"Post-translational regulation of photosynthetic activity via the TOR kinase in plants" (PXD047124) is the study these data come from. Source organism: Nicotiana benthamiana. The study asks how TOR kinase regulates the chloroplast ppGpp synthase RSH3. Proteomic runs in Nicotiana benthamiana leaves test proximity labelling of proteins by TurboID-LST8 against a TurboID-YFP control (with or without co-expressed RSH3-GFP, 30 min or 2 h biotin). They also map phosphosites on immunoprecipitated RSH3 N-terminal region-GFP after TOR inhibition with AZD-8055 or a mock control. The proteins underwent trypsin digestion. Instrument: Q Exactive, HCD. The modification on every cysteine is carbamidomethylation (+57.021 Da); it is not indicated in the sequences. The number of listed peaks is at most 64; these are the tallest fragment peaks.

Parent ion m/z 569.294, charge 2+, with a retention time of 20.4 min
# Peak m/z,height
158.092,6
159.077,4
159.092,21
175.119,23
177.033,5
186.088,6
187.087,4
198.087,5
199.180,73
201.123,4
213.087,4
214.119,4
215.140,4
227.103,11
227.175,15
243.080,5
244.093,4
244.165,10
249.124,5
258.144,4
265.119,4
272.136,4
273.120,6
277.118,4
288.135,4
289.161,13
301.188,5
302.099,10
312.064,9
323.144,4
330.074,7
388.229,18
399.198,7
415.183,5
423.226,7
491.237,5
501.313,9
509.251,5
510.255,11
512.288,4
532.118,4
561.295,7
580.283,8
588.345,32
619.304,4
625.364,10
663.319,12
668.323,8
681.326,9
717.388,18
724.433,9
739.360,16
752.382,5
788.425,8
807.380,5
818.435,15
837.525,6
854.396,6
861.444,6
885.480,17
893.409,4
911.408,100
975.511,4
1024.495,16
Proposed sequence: LIGDASASFEK
Confidence in the match: about even
Other contenders: LLGDASASFEK (about even)
Ions assigned (top candidate): a2 = 199.180, b2 = 227.175, int GDA = 244.093, y2-H2O = 258.144, y3 = 423.226, y4 = 510.255, y6 = 668.323, y7 = 739.360, y9 = 911.408, y10 = 1024.495